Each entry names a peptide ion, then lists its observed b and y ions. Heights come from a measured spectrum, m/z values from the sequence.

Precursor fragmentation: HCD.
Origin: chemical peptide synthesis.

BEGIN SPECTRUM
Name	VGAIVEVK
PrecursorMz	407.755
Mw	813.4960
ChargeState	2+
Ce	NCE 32
147.113 260 = y1
157.097 569 = b2
228.134 230 = b3
246.181 549 = y2
294.192 20 = y5++
341.218 190 = b4
358.221 20 = y7++
375.224 240 = y3
440.287 20 = b5
474.292 490 = y4
569.329 80 = b6
587.376 230 = y5
658.413 250 = y6
715.435 999 = y7
END SPECTRUM

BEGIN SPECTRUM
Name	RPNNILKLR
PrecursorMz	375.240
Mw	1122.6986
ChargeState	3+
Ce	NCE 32
175.119 320 = y1
241.627 40 = b4++
254.161 120 = b2
265.195 20 = y4++
288.203 230 = y2
368.204 240 = b3
416.298 559 = y3
482.247 999 = b4
529.382 629 = y4
595.331 140 = b5
642.466 40 = y5
708.415 20 = b6
756.509 10 = y6
870.552 10 = y7
END SPECTRUM

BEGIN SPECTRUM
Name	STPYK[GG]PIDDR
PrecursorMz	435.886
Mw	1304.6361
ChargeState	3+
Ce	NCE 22
175.119 20 = y1
189.087 190 = b2
290.146 70 = y2
308.158 70 = y5++
346.174 10 = b5++
405.173 80 = y3
429.227 40 = y6++
510.759 20 = y7++
518.257 30 = y4
559.285 999 = y8++
615.310 210 = y5
857.448 20 = y6
END SPECTRUM

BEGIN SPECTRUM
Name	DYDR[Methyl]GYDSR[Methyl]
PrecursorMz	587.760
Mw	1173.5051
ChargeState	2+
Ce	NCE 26
189.135 20 = y1
276.167 999 = y2
391.194 200 = y3
530.246 400 = y8++
564.241 10 = b4
611.278 40 = y5
784.326 40 = b6
899.353 779 = b7
986.385 20 = b8
END SPECTRUM

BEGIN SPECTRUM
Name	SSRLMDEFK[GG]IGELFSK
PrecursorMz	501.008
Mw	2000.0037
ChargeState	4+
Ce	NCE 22
147.113 60 = y1
175.071 40 = b2
191.110 30 = y3++
234.145 160 = y2
247.652 160 = y4++
288.152 180 = b5++
331.172 60 = b3
340.684 100 = y6++
345.666 230 = b6++
381.213 460 = y3
394.889 30 = y9+++
397.226 110 = y7++
403.529 160 = b9+++
410.187 200 = b7++
441.224 150 = b10+++
444.257 120 = b4
460.231 70 = b11+++
483.721 90 = b8++
494.297 420 = y4
503.245 80 = b12+++
518.295 340 = y8++
575.297 170 = b5
591.830 619 = y9++
604.790 470 = b9++
609.654 150 = y14+++
623.340 230 = y5
638.664 240 = y15+++
656.351 170 = y10++
661.332 110 = b10++
680.361 999 = y6
689.843 60 = b11++
690.324 240 = b6
713.864 629 = y11++
754.364 380 = b12++
779.385 60 = y12++
793.445 250 = y7
810.906 90 = b13++
819.367 230 = b7
966.435 130 = b8
END SPECTRUM

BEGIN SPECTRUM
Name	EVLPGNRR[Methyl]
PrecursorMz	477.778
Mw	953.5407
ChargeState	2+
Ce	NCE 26
189.135 270 = y1
229.118 789 = b2
307.180 899 = y5++
342.202 150 = b3
363.722 559 = y6++
413.256 999 = y7++
459.279 30 = y3
613.353 649 = y5
726.437 50 = y6
766.421 110 = b7
END SPECTRUM

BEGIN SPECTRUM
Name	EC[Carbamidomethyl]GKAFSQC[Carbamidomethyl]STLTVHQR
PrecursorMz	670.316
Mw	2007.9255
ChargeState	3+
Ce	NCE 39
175.119 470 = y1
220.622 180 = y3++
270.156 40 = y4++
290.081 100 = b2
303.178 280 = y2
377.222 40 = y6++
440.236 549 = y3
539.305 430 = y4
546.234 80 = b5
640.353 999 = y5
693.302 90 = b6
753.437 579 = y6
780.334 40 = b7
854.484 420 = y7
860.433 30 = y15++
908.393 50 = b8
941.516 480 = y8
1101.547 290 = y9
1229.606 50 = y10
1534.743 30 = y13
END SPECTRUM

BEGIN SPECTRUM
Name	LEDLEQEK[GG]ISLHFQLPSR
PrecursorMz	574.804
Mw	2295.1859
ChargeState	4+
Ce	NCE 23
243.134 240 = b2
358.161 50 = b3
359.204 30 = y3
442.741 20 = y7++
471.245 20 = b4
472.288 10 = y4
480.609 40 = y11+++
499.283 10 = y8++
523.623 30 = y12+++
542.799 100 = y9++
550.267 30 = b8++
566.309 80 = y13+++
599.341 140 = y10++
600.346 20 = y5
608.976 10 = b14+++
609.323 80 = y14+++
647.018 80 = y15+++
685.360 999 = y16+++
720.410 60 = y11++
728.375 390 = y17+++
747.415 20 = y6
775.396 10 = b12++
784.931 50 = y12++
848.960 30 = y13++
857.389 20 = b7
913.481 20 = y14++
END SPECTRUM

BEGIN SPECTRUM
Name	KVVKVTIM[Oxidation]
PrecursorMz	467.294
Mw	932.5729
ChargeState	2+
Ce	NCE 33
166.053 999 = y1
228.171 239 = b2
279.137 239 = y2
327.239 224 = b3
380.185 134 = y3
455.334 75 = b4
479.253 119 = y4
554.402 60 = b5
607.348 194 = y5
655.450 104 = b6
706.417 462 = y6
768.534 104 = b7
805.485 224 = y7
END SPECTRUM